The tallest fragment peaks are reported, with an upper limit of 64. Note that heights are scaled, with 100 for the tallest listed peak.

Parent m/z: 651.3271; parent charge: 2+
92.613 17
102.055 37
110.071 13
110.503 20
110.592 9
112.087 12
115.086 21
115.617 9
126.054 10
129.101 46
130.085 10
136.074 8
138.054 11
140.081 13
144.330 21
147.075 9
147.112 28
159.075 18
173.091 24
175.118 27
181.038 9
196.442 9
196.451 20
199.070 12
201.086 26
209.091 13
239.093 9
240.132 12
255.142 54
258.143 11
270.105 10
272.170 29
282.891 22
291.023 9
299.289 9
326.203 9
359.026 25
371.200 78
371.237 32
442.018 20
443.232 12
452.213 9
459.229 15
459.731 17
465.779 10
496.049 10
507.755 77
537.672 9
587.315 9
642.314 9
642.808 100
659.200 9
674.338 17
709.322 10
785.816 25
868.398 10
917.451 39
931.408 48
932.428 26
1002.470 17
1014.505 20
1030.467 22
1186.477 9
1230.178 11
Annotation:
parent-NH3++ 642.808
b3 371.200
y2-NH3 255.142
b8 931.408
immonium E 102.055
y3 371.237
y2 272.170
y1 175.118
b9 1030.467
y6 674.338
immonium R-NH3 112.087
parent-H2O++ 642.314
y5 587.315
Possible sequences: {"RVDQESSEVPR": "near certain"}
PTMs: none
Formula: C52H88N18O21
Explained intensity: 36%
Precursor neutral mass: 1300.640 Da

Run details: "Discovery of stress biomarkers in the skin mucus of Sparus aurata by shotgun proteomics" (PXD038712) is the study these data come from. This sample is of Sparus aurata origin. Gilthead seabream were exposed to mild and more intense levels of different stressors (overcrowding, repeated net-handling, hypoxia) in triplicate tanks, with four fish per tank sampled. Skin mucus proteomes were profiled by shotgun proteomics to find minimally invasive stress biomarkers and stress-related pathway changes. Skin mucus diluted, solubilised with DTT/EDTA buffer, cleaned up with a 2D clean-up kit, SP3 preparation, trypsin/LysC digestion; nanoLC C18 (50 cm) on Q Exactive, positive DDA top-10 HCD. Proteolysis: trypsin. The instrument in this experiment was Q Exactive.